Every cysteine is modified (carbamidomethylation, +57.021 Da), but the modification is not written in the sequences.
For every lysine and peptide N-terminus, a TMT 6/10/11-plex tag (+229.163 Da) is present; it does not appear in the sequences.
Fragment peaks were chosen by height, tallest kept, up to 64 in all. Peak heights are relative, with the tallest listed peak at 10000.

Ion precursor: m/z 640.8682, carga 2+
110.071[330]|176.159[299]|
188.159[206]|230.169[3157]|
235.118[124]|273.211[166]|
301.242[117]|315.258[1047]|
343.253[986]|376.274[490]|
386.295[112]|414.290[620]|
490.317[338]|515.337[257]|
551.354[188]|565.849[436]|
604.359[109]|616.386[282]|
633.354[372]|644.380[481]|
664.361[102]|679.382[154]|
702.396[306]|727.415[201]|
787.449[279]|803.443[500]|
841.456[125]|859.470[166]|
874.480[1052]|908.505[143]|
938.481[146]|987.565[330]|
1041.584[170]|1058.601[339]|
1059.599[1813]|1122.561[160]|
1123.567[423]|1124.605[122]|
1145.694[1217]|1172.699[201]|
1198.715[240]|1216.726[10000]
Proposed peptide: IATEM(+15.99)NK
Estimated confidence: 99%
Modifications: oxidation on M5
Formula: C49[13C]8H99N11[15N]2O17S
Share of listed intensity explained: 36%
Bonds covered: 6 of 6
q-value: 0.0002
From protein: Integrin beta (NEMVEDRAFT_v1g123281, A7SM23)
Measured neutral mass: 1279.722 Da
Order not fixed by the main ion series: none
Peak annotations: 230.169 [cleaved tag]; 874.480 [y6-CH4SO]; 315.258 [a1]; 343.253 [b1]; 414.290 [b2]; 803.443 [y5-CH4SO]; 376.274 [y1]; 644.380 [b4]; 490.317 [y2]; 702.396 [y4-CH4SO]; 616.386 [a4]; 515.337 [b3]; 727.415 [b5-CH4SO]; 938.481 [y6]; 841.456 [b6-CH4SO]; 386.295 [a2]

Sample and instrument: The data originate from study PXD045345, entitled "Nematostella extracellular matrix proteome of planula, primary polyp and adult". The sample analysed here came from Nematostella vectensis. Cleavage enzyme: trypsin. The mass spectrometer was Q Exactive.